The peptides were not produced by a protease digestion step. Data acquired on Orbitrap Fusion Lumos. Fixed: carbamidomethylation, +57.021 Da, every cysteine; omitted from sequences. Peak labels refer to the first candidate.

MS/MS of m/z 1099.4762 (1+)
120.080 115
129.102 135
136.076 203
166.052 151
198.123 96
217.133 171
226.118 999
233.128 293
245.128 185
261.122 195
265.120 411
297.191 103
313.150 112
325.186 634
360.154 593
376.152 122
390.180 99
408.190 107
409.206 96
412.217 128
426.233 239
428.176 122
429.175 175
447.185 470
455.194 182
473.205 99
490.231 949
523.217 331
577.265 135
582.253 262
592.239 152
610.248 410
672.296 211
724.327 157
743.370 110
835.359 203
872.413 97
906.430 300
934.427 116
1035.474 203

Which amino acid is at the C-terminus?
The residue is methionine (M).

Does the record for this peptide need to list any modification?
Yes (oxidation on M9).

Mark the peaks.
y1 +M[+15.9949] at 166.052, y2 +V at 265.120, y4 +PQ at 490.231, y5 +S at 577.265, b2 +YP at 261.122, b3 +F at 408.190, b4 +D at 523.217, b5 +S at 610.248, b7 +PQ at 835.359, b8 +V at 934.427, y4-CH4SO at 426.233, y4-NH3 at 473.205, y8-CH4SO at 872.413, b5-H2O at 592.239, a2 at 233.128, a5 at 582.253, a8 at 906.430, parent-CH4SO at 1035.474, internal-SPQ at 313.150, internal-PQV at 325.186, internal-PFD at 360.154, internal-SPQV at 412.217, internal-DSPQ at 428.176, internal-PFDS at 447.185, internal-PFDSPQ at 672.296, imm F at 120.080, imm Y at 136.076

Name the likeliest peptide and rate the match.
#1 YPFDSPQVM[+15.9949] (confidence 0.99)

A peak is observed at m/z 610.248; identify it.
The peak at m/z 610.248 is assigned to b5, which represents the first 5 residues (YPFDS), charge 1+.